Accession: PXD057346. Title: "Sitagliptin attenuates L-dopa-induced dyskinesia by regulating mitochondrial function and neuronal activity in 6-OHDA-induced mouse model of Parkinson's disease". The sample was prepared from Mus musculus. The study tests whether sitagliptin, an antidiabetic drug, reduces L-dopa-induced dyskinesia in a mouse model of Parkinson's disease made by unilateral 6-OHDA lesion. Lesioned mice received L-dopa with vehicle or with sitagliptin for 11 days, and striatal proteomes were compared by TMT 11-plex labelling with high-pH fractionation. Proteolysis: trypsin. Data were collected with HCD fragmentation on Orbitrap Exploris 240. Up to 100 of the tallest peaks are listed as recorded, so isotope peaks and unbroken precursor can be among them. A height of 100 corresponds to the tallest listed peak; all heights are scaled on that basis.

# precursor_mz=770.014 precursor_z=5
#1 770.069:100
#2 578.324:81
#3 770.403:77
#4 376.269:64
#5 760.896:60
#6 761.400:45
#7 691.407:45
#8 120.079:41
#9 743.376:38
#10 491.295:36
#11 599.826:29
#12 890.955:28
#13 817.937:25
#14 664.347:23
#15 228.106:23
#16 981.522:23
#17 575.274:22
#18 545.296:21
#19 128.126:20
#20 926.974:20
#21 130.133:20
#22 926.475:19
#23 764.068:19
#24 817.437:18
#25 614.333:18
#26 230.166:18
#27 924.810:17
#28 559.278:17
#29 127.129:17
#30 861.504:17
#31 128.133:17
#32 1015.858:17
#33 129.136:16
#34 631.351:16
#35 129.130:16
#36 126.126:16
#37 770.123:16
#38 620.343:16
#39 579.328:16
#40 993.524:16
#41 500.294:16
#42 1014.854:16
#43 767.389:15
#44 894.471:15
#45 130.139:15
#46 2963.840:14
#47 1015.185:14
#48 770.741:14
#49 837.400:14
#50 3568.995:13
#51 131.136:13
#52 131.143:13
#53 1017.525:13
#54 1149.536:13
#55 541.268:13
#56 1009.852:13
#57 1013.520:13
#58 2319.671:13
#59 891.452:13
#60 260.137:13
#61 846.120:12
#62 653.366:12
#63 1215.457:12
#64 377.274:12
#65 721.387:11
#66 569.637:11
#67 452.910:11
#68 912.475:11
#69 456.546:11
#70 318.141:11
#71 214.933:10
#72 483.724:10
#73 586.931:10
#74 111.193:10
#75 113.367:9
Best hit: [TMT6plex]-GGGVNEFGK[TMT6plex]TDLM[Oxidation]AVTLAQSLAHNVGIISDK[TMT6plex] (90%)
PTMs: a TMT 6/10/11-plex tag on the N-terminus, a TMT 6/10/11-plex tag on K9, oxidation on M13 and a TMT 6/10/11-plex tag on K31 | Molecular formula: C160[13C]12H284N41[15N]3O52S | Theoretical neutral mass: 3845.0966 Da | Protein match: Disintegrin and metalloproteinase domain-containing protein 22 (Adam22, Q9R1V6) | Position in protein: 352-382 | Protein's organism: Mus musculus
Ion assignments: 376.269: y1, 491.295: y2, 578.324: y3, 691.407: y4, 861.504: y6, 500.294: b4, 614.333: b5, 743.376: b6, 760.896: b11++, 817.437: b12++, 890.955: b13++, 926.475: b14++, 924.810: b23+++, 1014.854: b26+++, 1017.525: b16-H2O++, 318.141: int. M[Oxidation]AV, 631.351: int. GK[TMT6plex]TD, 120.079: imm(F), 230.166: whole tag, 126.126: reporter ion, 127.129: reporter ion, 128.126: reporter ion, 128.133: reporter ion, 129.130: reporter ion, 129.136: reporter ion, 130.133: reporter ion, 130.139: reporter ion, 131.136: reporter ion, 131.143: reporter ion, 377.274: y1 M+1, 579.328: y3 M+1, 761.400: b11++ M+1, 817.937: b12++ M+1, 891.452: b13++ M+1, 926.974: b14++ M+1, 1015.185: b26+++ M+1